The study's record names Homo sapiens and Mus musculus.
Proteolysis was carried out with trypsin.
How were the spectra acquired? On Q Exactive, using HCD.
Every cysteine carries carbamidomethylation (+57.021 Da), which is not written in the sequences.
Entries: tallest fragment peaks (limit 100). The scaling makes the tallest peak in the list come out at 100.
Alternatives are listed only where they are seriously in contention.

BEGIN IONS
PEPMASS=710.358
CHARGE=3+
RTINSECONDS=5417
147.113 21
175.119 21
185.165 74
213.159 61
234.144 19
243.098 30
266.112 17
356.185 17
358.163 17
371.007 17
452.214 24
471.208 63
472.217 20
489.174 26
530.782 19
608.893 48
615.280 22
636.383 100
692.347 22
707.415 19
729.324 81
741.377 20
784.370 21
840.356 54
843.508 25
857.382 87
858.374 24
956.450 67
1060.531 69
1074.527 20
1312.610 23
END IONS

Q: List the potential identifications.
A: VLLDAGFTNELVQNYW[Dioxidation]SK - 90%

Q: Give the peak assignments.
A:
- y1, 147.113
- y2, 234.144
- y3, 452.214
- y4, 615.280
- y5, 729.324
- y6, 857.382
- y7, 956.450
- y10, 1312.610
- b2, 213.159
- b10, 1060.531
- y6-NH3, 840.356
- a2, 185.165

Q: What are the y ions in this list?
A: y1, y2, y3, y4, y5, y6, y7 and y10.

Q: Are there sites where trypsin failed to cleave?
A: Zero.

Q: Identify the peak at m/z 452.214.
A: You are looking at y3 at m/z 452.214, which corresponds to the last 3 residues (WSK), charge 1+.

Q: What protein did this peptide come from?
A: Voltage-dependent calcium channel subunit alpha-2/delta-1 (CACNA2D1, P54289, Homo sapiens), residues 705 to 722.